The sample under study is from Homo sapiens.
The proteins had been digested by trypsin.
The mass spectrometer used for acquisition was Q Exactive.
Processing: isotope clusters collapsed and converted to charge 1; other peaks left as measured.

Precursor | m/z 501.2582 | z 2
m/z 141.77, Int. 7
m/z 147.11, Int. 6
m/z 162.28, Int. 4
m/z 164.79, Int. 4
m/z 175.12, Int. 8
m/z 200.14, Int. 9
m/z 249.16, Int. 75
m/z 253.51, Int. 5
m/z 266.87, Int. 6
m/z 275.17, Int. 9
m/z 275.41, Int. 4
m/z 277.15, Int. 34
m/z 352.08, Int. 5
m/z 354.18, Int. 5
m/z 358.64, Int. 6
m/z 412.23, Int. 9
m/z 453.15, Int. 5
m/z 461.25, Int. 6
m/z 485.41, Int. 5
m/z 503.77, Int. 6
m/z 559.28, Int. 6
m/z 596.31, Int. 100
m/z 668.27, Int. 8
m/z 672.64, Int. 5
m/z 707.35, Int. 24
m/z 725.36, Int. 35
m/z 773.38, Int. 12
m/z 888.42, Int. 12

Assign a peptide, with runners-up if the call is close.
LYEPSHGAK
Estimated confidence: 99%
Close rivals: none

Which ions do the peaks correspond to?
596.31 -> y6, 249.16 -> a2, 725.36 -> y7, 277.15 -> b2, 707.35 -> y7-H2O, 888.42 -> y8, 200.14 -> y2-H2O, 412.23 -> y4, 275.17 -> y3, 147.11 -> y1, 354.18 -> y7-H2O^2

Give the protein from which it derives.
Bifunctional 3'-phosphoadenosine 5'-phosphosulfate synthase 1 (PAPSS1, O43252), residues 536 to 544.

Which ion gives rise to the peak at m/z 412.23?
m/z 412.23, ion y4, the last 4 residues (HGAK), charge 1+.

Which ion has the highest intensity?
mz=596.31; ion=y6; description=the last 6 residues (PSHGAK), charge 1+

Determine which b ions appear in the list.
b2.